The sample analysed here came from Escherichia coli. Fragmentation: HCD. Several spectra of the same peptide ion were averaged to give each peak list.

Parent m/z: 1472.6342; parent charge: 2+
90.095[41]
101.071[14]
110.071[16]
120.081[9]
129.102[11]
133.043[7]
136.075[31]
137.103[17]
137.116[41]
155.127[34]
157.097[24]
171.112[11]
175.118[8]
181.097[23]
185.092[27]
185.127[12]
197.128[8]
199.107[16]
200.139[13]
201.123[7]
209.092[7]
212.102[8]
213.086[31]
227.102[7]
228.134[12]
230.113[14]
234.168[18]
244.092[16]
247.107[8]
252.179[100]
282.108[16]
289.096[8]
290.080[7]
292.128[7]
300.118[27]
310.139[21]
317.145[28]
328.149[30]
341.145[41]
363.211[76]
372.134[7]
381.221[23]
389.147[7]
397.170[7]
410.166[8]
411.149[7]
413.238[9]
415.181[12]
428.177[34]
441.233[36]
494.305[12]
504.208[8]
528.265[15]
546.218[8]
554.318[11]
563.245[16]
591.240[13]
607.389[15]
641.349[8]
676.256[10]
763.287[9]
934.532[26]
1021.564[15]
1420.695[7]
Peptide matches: {"SPDQYGDNC(+57.02)EVC(+57.02)GATYSPTE(+57.02)LIE(+57.02)PK": 0.25, "SPDQYGDNC(+57.02)E(+57.02)VC(+57.02)GATYSPTE(+57.02)LIEPK": 0.15, "SPDQYGDNC(+57.02)E(+57.02)VC(+57.02)GATYSPTELIE(+57.02)PK": 0.15, "other": 0.45}
The peaks do not settle the modification site.
Peak assignments under the best match:
90.095[41] n/a
101.071[14] immonium Q
110.071[16] n/a
120.081[9] n/a
129.102[11] y1-H2O+
133.043[7] immonium C(cam)
136.075[31] immonium Y
137.103[17] n/a
137.116[41] n/a
155.127[34] n/a
157.097[24] a2+
171.112[11] n/a
175.118[8] n/a
181.097[23] n/a
185.092[27] b2+
185.127[12] n/a
197.128[8] n/a
199.107[16] n/a
200.139[13] n/a
201.123[7] n/a
209.092[7] n/a
212.102[8] n/a
213.086[31] n/a
227.102[7] n/a
228.134[12] n/a
230.113[14] n/a
234.168[18] n/a
244.092[16] n/a
247.107[8] n/a
252.179[100] n/a
282.108[16] b3-H2O+
289.096[8] n/a
290.080[7] n/a
292.128[7] n/a
300.118[27] b3+
310.139[21] n/a
317.145[28] n/a
328.149[30] n/a
341.145[41] n/a
363.211[76] n/a
372.134[7] n/a
381.221[23] n/a
389.147[7] n/a
397.170[7] n/a
410.166[8] b4-H2O+
411.149[7] b4-NH3+
413.238[9] n/a
415.181[12] n/a
428.177[34] b4+
441.233[36] n/a
494.305[12] n/a
504.208[8] n/a
528.265[15] n/a
546.218[8] n/a
554.318[11] n/a
563.245[16] a5+
591.240[13] b5+
607.389[15] n/a
641.349[8] n/a
676.256[10] n/a
763.287[9] b7+
934.532[26] n/a
1021.564[15] n/a
1420.695[7] n/a